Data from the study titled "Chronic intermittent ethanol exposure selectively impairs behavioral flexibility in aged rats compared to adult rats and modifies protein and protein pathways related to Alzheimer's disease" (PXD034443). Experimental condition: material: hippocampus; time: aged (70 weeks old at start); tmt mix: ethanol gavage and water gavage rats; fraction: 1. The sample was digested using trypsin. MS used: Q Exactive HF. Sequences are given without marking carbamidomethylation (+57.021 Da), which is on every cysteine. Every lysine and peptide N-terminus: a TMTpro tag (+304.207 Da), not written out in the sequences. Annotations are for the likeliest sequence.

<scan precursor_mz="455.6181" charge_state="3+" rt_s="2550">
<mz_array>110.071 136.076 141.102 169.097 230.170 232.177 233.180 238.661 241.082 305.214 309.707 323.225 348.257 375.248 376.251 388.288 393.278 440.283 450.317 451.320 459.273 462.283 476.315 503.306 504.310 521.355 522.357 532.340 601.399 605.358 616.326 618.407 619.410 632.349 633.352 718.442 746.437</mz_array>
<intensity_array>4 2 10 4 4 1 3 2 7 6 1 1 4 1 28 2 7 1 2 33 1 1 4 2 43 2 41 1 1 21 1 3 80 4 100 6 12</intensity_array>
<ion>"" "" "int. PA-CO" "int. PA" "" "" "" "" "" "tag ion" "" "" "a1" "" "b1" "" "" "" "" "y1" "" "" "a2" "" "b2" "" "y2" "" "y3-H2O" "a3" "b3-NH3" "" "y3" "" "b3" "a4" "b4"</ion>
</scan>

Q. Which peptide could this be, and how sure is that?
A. AQELPAK
Probability correct: 99%

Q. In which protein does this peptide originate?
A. Synaptotagmin-7 (Syt7, Q62747), residues 159 to 165.